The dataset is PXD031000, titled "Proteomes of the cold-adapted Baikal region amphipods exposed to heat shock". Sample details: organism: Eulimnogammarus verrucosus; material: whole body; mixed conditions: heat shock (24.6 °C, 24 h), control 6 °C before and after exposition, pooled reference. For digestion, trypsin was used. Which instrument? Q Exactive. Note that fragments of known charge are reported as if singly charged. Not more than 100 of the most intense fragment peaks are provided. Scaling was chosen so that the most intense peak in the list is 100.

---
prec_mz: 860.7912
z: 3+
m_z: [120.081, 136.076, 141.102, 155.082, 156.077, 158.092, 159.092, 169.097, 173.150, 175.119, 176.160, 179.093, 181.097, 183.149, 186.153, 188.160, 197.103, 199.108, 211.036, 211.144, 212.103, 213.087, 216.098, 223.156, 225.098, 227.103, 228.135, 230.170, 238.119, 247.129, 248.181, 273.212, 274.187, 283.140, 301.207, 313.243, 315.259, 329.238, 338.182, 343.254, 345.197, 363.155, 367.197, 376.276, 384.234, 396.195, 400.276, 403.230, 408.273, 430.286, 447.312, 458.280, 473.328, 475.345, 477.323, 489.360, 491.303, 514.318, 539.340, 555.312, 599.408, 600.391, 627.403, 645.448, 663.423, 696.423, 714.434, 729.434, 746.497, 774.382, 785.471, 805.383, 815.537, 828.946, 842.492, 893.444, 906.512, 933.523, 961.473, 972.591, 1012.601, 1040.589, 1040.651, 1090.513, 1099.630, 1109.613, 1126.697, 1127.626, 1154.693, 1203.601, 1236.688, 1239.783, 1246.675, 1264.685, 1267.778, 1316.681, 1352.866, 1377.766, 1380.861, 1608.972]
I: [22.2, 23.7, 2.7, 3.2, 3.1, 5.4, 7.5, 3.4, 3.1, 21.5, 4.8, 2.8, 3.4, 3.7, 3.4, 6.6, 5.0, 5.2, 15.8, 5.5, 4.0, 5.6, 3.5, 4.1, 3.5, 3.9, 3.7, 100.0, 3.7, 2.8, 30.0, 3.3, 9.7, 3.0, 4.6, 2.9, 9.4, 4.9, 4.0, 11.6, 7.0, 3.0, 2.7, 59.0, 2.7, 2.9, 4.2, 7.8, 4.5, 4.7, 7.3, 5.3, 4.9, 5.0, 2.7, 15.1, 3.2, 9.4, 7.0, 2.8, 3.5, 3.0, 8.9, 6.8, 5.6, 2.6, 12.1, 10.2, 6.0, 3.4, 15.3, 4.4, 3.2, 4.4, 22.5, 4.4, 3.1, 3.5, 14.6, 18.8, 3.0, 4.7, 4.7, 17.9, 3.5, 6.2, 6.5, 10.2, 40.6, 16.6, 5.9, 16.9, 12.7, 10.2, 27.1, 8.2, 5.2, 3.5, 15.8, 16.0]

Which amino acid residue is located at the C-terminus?
Arginine, written R.

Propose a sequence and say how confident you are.
[+229.1629]-IGNLSAGPTSHLLEGVTWDEVR (almost certain)

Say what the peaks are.
158.09	y1-NH3
159.09	imm W
175.12	y1
216.10	SAG internal
230.17	intact tag
274.19	y2
315.26	a1
338.18	SHL internal
343.25	b1
400.28	b2
403.23	y3
514.32	b3
599.41	a4
627.40	b4
696.42	b5-H2O
714.43	b5
785.47	b6
805.38	y6
842.49	b7
961.47	y8
1012.60	a9
1040.59	b9
1090.51	y9
1099.63	a10
1109.61	b10-H2O
1127.63	b10
1203.60	y10
1236.69	a11
1246.68	b11-H2O
1264.69	b11
1316.68	y11
1377.77	b12

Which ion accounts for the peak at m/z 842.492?
m/z 842.492 is identified as b7, representing the first 7 residues (IGNLSAG), charge 1+.

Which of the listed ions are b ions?
b1, b2, b3, b4, b5, b6, b7, b9, b10, b11 and b12.